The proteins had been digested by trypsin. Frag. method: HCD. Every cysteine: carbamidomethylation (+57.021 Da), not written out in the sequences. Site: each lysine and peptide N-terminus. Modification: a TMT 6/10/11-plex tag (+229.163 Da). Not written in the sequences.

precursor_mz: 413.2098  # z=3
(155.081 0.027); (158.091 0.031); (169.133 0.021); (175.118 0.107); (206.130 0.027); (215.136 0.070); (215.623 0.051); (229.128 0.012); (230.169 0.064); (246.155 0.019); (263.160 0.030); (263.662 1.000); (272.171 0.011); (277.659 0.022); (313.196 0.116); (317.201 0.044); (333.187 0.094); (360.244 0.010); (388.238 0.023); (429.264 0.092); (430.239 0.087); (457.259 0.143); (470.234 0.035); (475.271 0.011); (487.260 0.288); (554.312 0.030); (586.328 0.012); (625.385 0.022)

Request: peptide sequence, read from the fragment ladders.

In neutral form, the 3+ precursor at m/z 413.2098 has a mass of 1236.608 Da.

y ladder, starting at 19.018 for water plus a proton, read from the C-terminus:
y1 175.118: +156.100 = R
y2 246.155: +71.037 = A
y3 333.187: +87.032 = S
y4 430.239: +97.052 = P
y5 487.260: +57.021 = G
y6 586.328: +99.068 = V
Between the last y ion and the whole peptide (MH+): 651.29 = an open gap

b ladder, read from the N-terminal end, beginning with a proton (1.007):
b1 317.201: +316.194 = S with the terminal +229.16
b2 388.238: +71.037 = A

Across the two ladders, b 388.238 to the complement of y 586.328: 264.06 = an open gap

Result: SA[264.06 Da]VGPSAR, incomplete where a mass is shown.

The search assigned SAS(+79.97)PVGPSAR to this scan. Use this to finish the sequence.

- S(+79.97)P: calculated 264.051, observed 264.06
The whole peptide comes to 1236.607 Da, against 1236.608 measured.

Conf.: firm
Explained peaks: 487.26 y5, 457.26 b3-H3PO4, 175.12 y1, 333.19 y3, 430.24 y4, 230.17 cleaved tag, 215.62 y4++, 317.20 b1, 470.23 y5-NH3, 158.09 y1-NH3, 554.31 b4-H3PO4, 388.24 b2, 246.16 y2, 586.33 y6, 229.13 y2-NH3, 360.24 a2